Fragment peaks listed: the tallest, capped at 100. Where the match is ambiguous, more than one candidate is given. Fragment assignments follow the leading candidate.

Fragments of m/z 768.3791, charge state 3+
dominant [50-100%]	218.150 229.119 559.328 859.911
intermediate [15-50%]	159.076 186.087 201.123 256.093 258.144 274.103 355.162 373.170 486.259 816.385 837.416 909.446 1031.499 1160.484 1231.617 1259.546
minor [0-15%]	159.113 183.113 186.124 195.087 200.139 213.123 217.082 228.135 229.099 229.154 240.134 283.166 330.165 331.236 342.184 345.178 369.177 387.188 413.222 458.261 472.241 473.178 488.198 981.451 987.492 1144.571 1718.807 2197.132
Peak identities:
y2: 218.150
y3: 331.236
y5: 559.328
y7: 837.416
y8: 1031.499
y9: 1144.571
y10: 1231.617
y14++: 816.385
y15: 1718.807
y15++: 859.911
y16++: 909.446
y18++: 987.492
b2: 229.119
b3: 330.165
b4: 387.188
b5: 486.259
y2-H2O: 200.139
b4-H2O: 369.177
a2: 201.123
a5: 458.261
internal-TG: 159.076
internal-DT: 217.082
internal-PM: 229.099
internal-TGV-H2O: 240.134
internal-DTG-H2O: 256.093
internal-TGV: 258.144
internal-DTG: 274.103
internal-PMI: 342.184
internal-DTGV: 373.170
internal-PMIA: 413.222
internal-H[Carbamidomethyl]YD: 473.178
Top hit: IDTGVVSGDEVSIH[Carbamidomethyl]YDPMIAK
Est. probability: 0.90
Other contenders: none in contention
Modifications: carbamidomethylation on H14
Calculated mass: 2302.1151 Da
Matched intensity: 76%
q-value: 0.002
Source protein: Methylcrotonoyl-CoA carboxylase subunit alpha, mitochondrial (mccc-1, O45430)
Location: 384-404
Residues the ladder does not order: I1-D2, G8-V11, Y15-D16, P17-M18, A20-K21

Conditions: Sample organism: Caenorhabditis elegans. Sample conditions: material: whole animals, neuronal proteins labelled by TurboID; genotype: pan-neuronal pkc-1(A160E) gain of function; pan-neuronal TurboID; time: young adult; extract: streptavidin-enriched proteins, total peptides. The digest was prepared with trypsin. How were the spectra acquired? On Q Exactive HF, using HCD.